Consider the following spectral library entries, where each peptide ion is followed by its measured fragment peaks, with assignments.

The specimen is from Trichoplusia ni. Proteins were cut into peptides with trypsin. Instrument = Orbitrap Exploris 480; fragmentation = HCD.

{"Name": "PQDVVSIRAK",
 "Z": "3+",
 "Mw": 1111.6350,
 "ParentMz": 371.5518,
 "data": [[120.081,0.035],[129.102,0.152,"y1-H2O"],[130.086,0.063,"y1-NH3"],[141.102,0.018],[143.118,0.021],[147.113,0.057,"y1"],[171.149,0.020],[173.128,0.055],[187.107,0.165,"internal VS"],[198.088,0.019],[198.123,0.059,"a2"],[199.180,0.019],[201.124,0.026,"y2-NH3"],[204.134,0.022],[206.613,0.187],[215.102,0.073,"internal DV"],[218.150,0.031,"y2"],[226.083,0.038],[226.118,0.165,"b2"],[227.066,0.028],[244.092,0.074,"internal QD"],[253.165,0.024],[256.147,0.019],[287.687,0.074,"y5²⁺"],[298.140,0.030],[324.118,0.028,"b3-NH3"],[325.150,0.031],[337.221,0.061,"y6²⁺"],[340.197,0.022],[341.145,0.444,"b3"],[343.161,0.050,"internal QDV"],[356.240,0.017,"y3-H2O"],[357.224,0.082,"y3-NH3"],[359.240,0.026],[365.877,0.018,"precursor-NH3³⁺"],[366.212,0.020,"precursor-NH3³⁺ M+1"],[374.251,0.096,"y3"],[378.711,0.030],[412.218,0.168,"a4"],[423.186,0.050,"b4-NH3"],[426.679,0.021],[435.245,0.026],[437.228,0.033],[440.213,0.395,"b4"],[443.764,0.039],[446.272,0.118],[449.236,0.040],[458.243,0.081],[487.335,0.167,"y4"],[490.270,0.022],[499.292,0.086,"y9-H2O²⁺"],[501.278,0.065],[508.798,0.019],[539.282,0.023,"b5"],[545.341,0.028],[556.355,0.063,"y5-H2O"],[557.339,0.116,"y5-NH3"],[574.367,1.000,"y5"],[655.425,0.022,"y6-H2O"],[656.414,0.019,"y6-NH3"],[673.435,0.297,"y6"],[759.435,0.023],[772.503,0.053,"y7"],[887.523,0.029,"y8"]]}
Confidence in the match: 99%

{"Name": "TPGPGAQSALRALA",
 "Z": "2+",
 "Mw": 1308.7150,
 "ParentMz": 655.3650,
 "data": [[127.087,0.113,"internal PG-CO"],[129.102,0.062],[136.076,0.053],[145.097,0.072],[147.113,0.103],[153.102,0.065],[155.081,0.293,"internal PG"],[171.113,0.375,"a2"],[173.092,0.066],[181.097,0.075,"b2-H2O"],[187.143,0.052],[199.107,0.265,"b2"],[200.139,0.062],[203.139,0.056,"y2"],[209.092,0.104],[212.103,0.110,"internal GPG"],[215.139,0.096],[226.119,0.060,"internal PGA"],[238.118,0.077,"b3-H2O"],[243.134,0.080],[255.146,0.124],[256.129,0.117,"b3"],[258.145,0.058],[283.141,0.076,"internal GPGA"],[309.157,0.065,"internal PGPG"],[353.183,0.050,"b4"],[363.166,0.142],[381.177,0.103],[423.226,0.055],[430.277,0.088,"y4"],[455.247,0.084],[497.791,0.055],[503.777,0.062],[511.793,0.053],[518.782,0.095,"b11²⁺"],[519.291,0.054,"y11-NH3²⁺"],[520.276,0.252],[527.803,0.689,"y11²⁺"],[543.362,0.119,"y5"],[546.320,0.064],[554.298,0.124,"b12²⁺"],[556.315,0.253,"y12²⁺"],[560.320,0.067],[596.842,0.057],[604.841,1.000,"y13²⁺"],[610.843,0.050,"b13²⁺"],[611.342,0.051,"b13²⁺ M+1"],[614.398,0.135,"y6"],[615.833,0.140],[646.358,0.163,"precursor-H2O²⁺"],[701.431,0.526,"y7"],[797.385,0.145],[812.460,0.055,"y8-NH3"],[824.416,0.053],[829.488,0.493,"y8"],[900.529,0.218,"y9"],[910.473,0.065],[952.451,0.053],[957.547,0.409,"y10"],[1011.517,0.052],[1054.599,0.392,"y11"],[1066.532,0.051],[1082.557,0.051],[1111.622,0.859,"y12"]]}
Confidence in the match: 99%

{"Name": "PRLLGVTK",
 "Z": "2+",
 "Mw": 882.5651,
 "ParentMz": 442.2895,
 "data": [[127.086,0.018],[129.102,0.755,"y1-H2O"],[130.086,0.579,"y1-NH3"],[147.113,0.737,"y1"],[167.118,0.019],[185.103,0.027],[187.107,0.021],[195.113,0.023],[204.134,0.026],[212.139,0.071],[213.123,0.039],[226.671,0.026],[230.150,0.215,"y2-H2O"],[231.133,0.027,"y2-NH3"],[237.134,0.043,"b2-NH3"],[248.160,0.582,"y2"],[254.161,0.120,"b2"],[255.181,0.041],[269.179,0.025,"b5²⁺"],[304.715,0.102],[318.713,0.037,"b6²⁺"],[339.250,0.022,"a3"],[343.172,0.026],[346.234,0.018],[347.229,0.017,"y3"],[350.219,0.066,"b3-NH3"],[360.230,0.029,"b7-H2O²⁺"],[367.245,0.044,"b3"],[369.237,0.055,"b7²⁺"],[385.250,0.021,"y7-NH3²⁺"],[404.250,0.043,"y4"],[416.723,0.054],[420.276,0.039],[424.279,0.034],[424.775,0.017],[428.740,0.018],[433.284,0.176,"precursor-H2O²⁺"],[433.778,0.108,"precursor-NH3²⁺"],[452.335,0.048,"a4"],[480.328,0.086,"b4"],[509.356,0.026,"a5"],[517.334,0.026,"y5"],[520.324,0.036,"b5-NH3"],[537.350,0.709,"b5"],[542.330,0.017],[591.397,0.033],[608.424,0.919,"a6"],[613.801,0.020],[615.283,0.031],[619.392,0.016,"b6-NH3"],[630.418,0.061,"y6"],[636.419,1.000,"b6"],[665.444,0.026],[691.461,0.026],[693.430,0.164],[694.445,0.040],[709.473,0.282,"a7"],[719.456,0.354,"b7-H2O"],[737.467,0.246,"b7"],[745.394,0.018],[754.492,0.070],[755.480,0.143],[769.491,0.021,"y7-NH3"],[786.516,0.017,"y7"]]}
Confidence in the match: 99%

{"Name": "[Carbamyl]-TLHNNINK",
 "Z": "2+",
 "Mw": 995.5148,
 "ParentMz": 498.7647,
 "data": [[120.081,0.168],[129.102,1.000,"y1-H2O"],[130.086,0.334,"y1-NH3"],[136.076,0.355],[145.061,0.098,"b1"],[147.113,0.615,"y1"],[167.082,0.164],[187.144,0.174],[194.092,0.070],[195.076,0.535],[209.103,0.082],[217.134,0.344],[218.150,0.414],[223.071,0.146],[223.108,0.081],[225.099,0.093],[226.119,0.189],[227.114,0.199],[229.093,0.070],[244.129,0.108,"y2-NH3"],[245.129,0.070],[252.109,0.080],[261.155,0.300,"y2"],[278.125,0.091],[297.122,0.072],[314.146,0.084],[341.109,0.315],[342.144,0.124],[352.198,0.086],[369.104,0.134],[370.112,0.088],[370.138,0.250],[370.195,0.463,"y6²⁺"],[382.184,0.256],[390.159,0.069],[392.168,0.151],[395.205,0.085,"b3"],[410.176,0.320],[414.644,0.140],[426.738,0.172,"y7²⁺"],[444.202,0.107],[468.246,0.424],[469.249,0.438],[477.260,0.115],[479.236,0.116,"internal LHNN"],[481.216,0.254],[490.253,0.099,"precursor-NH3²⁺"],[509.247,0.204,"b4"],[552.283,0.071],[570.299,0.118],[580.290,0.073],[582.331,0.097],[602.327,0.152,"y5"],[623.289,0.219,"b5"],[627.322,0.524],[692.317,0.106],[707.310,0.107],[722.355,0.096,"y6-NH3"],[736.376,0.133,"b6"],[739.384,0.421,"y6"],[752.333,0.305],[774.391,0.213],[855.384,0.132],[899.397,0.111]]}
Confidence in the match: 85%